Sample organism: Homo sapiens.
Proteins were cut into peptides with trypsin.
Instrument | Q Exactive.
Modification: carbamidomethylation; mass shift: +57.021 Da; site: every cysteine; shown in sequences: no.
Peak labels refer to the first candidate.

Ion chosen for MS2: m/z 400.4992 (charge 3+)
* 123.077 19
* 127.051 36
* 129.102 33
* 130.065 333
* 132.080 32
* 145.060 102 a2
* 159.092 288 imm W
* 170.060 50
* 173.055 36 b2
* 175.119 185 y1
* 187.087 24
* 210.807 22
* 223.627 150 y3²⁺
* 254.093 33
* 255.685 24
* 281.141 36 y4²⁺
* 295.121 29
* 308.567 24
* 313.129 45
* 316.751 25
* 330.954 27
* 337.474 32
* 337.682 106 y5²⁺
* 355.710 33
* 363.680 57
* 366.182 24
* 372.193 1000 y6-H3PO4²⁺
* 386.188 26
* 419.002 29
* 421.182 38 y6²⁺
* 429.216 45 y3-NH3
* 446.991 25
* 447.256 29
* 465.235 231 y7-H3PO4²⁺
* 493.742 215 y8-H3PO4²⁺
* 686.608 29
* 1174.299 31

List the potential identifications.
DGWS[+79.9663]LDRDR
Match probability: 99%

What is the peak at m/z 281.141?
m/z 281.141 corresponds to y4²⁺, i.e. the last 4 residues (DRDR), charge 2+.

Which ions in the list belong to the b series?
b2.

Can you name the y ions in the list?
y1, y3, y4, y5 and y6.

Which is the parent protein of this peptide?
RNA-binding protein 15 (RBM15, Q96T37), residues 619 to 627.